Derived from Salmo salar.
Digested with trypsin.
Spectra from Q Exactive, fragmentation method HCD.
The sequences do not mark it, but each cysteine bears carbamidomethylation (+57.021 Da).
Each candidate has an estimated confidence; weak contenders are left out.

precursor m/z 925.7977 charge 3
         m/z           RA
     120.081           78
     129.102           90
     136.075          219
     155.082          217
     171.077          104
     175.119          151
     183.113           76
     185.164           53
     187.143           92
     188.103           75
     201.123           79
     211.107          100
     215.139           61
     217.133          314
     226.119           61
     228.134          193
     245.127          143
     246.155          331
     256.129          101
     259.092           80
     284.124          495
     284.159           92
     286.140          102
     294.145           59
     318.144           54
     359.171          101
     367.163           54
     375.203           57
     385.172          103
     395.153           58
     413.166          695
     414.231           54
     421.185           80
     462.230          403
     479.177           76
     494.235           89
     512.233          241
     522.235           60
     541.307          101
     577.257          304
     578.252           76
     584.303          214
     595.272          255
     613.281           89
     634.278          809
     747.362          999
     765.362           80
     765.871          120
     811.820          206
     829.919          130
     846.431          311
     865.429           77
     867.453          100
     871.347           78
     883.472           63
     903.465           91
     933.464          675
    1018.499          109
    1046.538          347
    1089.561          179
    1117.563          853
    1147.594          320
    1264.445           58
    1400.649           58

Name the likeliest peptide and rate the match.
VDAVRPSASYAPGEEVTLSVIGDSEAR
Match probability: 99%

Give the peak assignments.
175.12 y1 +R; 246.16 y2 +A; 375.20 y3 +E; 188.10 y3^2+; 462.23 y4 +S; 577.26 y5 +D; 634.28 y6 +G; 747.36 y7 +I; 846.43 y8 +V; 933.46 y9 +S; 1147.59 y11 +TL; 829.92 y16^2+; 286.14 b3 +VDA; 541.31 b5 +VR; 883.47 b9; 1117.56 b11 +YA; 765.36 b15^2+; 865.43 b17^2+ +VT; 1089.56 a11; 155.08 PG internal; 183.11 VT-18 internal; 187.14 TL-28 internal; 201.12 VT internal; 215.14 TL internal; 226.12 APG internal; 256.13 PSA internal; 259.09 EE internal; 284.12 PGE internal; 413.17 PGEE internal; 512.23 PGEEV internal; 613.28 PGEEVT internal; 136.08 immonium Y

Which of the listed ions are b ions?
b3, b5, b9, b11, b15 and b17.

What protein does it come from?
Complement C3 isoform X1 (LOC106564830, A0A1S3L7F1), residues 559 to 585.

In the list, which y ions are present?
y1, y2, y3, y4, y5, y6, y7, y8, y9, y11 and y16.